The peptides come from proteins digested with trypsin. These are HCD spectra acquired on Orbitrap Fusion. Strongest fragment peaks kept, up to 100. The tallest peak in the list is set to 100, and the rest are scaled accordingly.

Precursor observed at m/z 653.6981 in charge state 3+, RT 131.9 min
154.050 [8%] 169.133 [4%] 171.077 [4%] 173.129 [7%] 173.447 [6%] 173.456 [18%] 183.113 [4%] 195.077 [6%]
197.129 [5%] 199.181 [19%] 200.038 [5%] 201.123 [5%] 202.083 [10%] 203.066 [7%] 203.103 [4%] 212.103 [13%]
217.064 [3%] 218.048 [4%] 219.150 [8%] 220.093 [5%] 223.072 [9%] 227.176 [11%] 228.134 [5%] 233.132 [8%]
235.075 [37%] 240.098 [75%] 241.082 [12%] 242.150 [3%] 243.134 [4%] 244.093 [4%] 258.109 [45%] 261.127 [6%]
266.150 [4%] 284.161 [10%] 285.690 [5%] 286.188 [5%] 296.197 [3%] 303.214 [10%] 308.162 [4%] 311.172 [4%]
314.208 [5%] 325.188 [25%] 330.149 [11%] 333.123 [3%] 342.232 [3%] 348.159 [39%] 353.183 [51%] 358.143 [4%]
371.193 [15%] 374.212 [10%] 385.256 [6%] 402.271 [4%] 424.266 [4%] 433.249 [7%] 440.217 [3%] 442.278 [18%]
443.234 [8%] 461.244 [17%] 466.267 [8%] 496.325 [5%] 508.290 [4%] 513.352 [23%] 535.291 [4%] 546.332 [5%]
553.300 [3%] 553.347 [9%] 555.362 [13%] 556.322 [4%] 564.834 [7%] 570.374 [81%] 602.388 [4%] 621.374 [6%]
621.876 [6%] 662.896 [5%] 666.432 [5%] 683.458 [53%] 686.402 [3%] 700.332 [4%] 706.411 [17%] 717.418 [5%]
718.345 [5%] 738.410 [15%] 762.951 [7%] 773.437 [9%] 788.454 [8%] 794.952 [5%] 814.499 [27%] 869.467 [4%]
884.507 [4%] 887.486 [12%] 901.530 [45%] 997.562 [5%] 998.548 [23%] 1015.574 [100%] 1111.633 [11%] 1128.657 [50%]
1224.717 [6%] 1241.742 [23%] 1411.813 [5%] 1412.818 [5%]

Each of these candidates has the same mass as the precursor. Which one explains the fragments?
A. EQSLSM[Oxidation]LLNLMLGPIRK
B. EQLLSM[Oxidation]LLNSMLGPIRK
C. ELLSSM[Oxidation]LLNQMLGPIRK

B, EQLLSM[Oxidation]LLNSMLGPIRK.

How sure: near certain, 99%
Fragment annotation: 303.21 [y2], 513.35 [y4], 570.37 [y5], 285.69 [y5++], 683.46 [y6], 342.23 [y6++], 814.50 [y7], 901.53 [y8], 1015.57 [y9], 508.29 [y9++], 1128.66 [y10], 564.83 [y10++], 1241.74 [y11], 621.37 [y11++], 738.41 [y13++], 794.95 [y14++], 258.11 [b2], 371.19 [b3], 718.35 [b6], 286.19 [y2-NH3], 496.33 [y4-NH3], 553.35 [y5-NH3], 666.43 [y6-NH3], 884.51 [y8-NH3], 997.56 [y9-H2O], 998.55 [y9-NH3], 1111.63 [y10-NH3], 556.32 [y10-NH3++], 1224.72 [y11-NH3], 1411.81 [y13-CH4SO], 706.41 [y13-CH4SO++], 762.95 [y14-CH4SO++], 240.10 [b2-H2O], 241.08 [b2-NH3], 353.18 [b3-H2O], 466.27 [b4-H2O], 553.30 [b5-H2O], 700.33 [b6-H2O], 173.13 [internal LS-CO], 183.11 [internal LS-H2O], 199.18 [internal LL-CO], 201.12 [internal LS], 202.08 [internal NS], 217.06 [internal SM[Oxidation]-H2O], 227.18 [internal LL], 228.13 [internal LN], 233.13 [internal M[Oxidation]L-CO], 235.08 [internal SM[Oxidation]], 242.15 [internal QL], 261.13 [internal M[Oxidation]L], 296.20 [internal LLS-H2O], 314.21 [internal LLS], 330.15 [internal LSM[Oxidation]-H2O], 333.12 [internal NSM], 348.16 [internal LSM[Oxidation]], 374.21 [internal M[Oxidation]LL], 424.27 [internal GPIR], 461.24 [internal LLSM[Oxidation]], 621.88 [y11++ 13C], 1412.82 [y13-CH4SO 13C]
Probable co-eluting peptide: TEAC[Carbamidomethyl]GIAGLSIVADSLAAIK (3+, m/z 654.02): 402.27 [y4], 602.39 [y6], 717.42 [y7], 788.45 [y8]